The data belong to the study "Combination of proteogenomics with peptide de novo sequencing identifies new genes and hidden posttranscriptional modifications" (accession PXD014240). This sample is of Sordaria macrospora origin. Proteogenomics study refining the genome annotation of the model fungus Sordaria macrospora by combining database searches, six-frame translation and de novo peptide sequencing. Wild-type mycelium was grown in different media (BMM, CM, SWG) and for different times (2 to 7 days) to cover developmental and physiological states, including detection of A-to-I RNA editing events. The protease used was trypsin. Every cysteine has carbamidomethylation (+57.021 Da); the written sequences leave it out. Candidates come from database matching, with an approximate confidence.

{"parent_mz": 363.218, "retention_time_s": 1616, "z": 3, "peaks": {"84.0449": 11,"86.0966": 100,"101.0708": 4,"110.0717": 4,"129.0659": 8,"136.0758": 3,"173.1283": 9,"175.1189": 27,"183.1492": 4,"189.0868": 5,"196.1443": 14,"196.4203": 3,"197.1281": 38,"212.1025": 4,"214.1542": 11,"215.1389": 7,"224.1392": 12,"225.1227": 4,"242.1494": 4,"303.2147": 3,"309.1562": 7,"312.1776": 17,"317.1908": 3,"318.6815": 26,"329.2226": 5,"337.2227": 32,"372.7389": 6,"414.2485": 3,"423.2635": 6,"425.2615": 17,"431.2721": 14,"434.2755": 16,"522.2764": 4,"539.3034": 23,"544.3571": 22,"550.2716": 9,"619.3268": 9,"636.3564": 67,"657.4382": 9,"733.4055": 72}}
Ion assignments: Q-NH3 immonium at 84.0449, L/I immonium at 86.0966, a1 at 101.0708, H immonium at 110.0717, y1 at 175.1189, int PN at 212.1025, a2 at 214.1542, b2-H2O at 224.1392, b2-NH3 at 225.1227, b2 at 242.1494, int PPN at 309.1562, y2 at 312.1776, y5(2+) at 318.6815, b3-H2O at 337.2227, y3 at 425.2615, b4-H2O at 434.2755, y4-NH3 at 522.2764, y4 at 539.3034, y5-NH3 at 619.3268, y5 at 636.3564, y6 at 733.4055
Putative IDs: {"QIIPPNLHR": "firm, 99%"}
Formula: C49H82N16O12; Monoisotopic mass: 1086.6298 Da; Share of listed intensity explained: 73%; Backbone bonds with an ion: 7 of 8; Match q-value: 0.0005; Protein's organism: Sordaria macrospora; Precursor neutral mass: 1086.632 Da